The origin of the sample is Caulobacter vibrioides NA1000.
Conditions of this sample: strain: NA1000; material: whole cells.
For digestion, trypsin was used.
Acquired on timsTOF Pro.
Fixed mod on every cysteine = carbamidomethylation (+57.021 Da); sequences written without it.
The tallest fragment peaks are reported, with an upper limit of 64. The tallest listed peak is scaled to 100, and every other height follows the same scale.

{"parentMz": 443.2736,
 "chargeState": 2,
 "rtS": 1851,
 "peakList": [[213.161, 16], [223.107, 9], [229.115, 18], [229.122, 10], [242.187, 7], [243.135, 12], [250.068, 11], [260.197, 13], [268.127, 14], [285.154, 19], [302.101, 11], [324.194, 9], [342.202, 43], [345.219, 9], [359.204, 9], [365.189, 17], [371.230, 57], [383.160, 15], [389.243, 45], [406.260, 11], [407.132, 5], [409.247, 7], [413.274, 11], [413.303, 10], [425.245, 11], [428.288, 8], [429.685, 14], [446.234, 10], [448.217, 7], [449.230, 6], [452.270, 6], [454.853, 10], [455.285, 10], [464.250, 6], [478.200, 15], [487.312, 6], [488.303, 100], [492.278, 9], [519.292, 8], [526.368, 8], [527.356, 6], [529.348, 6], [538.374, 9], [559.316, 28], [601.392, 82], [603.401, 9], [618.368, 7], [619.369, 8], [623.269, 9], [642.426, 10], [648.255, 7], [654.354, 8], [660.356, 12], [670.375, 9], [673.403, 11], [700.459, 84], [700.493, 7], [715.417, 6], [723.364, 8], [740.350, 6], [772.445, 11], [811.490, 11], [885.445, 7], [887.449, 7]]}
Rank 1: GQVLVELK (confidence 99%)
Error: -0.5 ppm
Matched intensity: 53%
Cleavages seen: 5 of 7
Order taken from the database: G1-Q2, L7-K8
Peak annotations: y2+ at 260.197, y3+ at 389.243, y4+ at 488.303, y5+ at 601.392, y6+ at 700.459, b3+ at 285.154, y2-H2O+ at 242.187, y3-H2O+ at 371.230, y7-NH3+ at 811.490, b3-NH3+ at 268.127, int VL at 213.161, int EL at 243.135, int LVE-H2O at 324.194, int LVE at 342.202, int LVEL at 455.285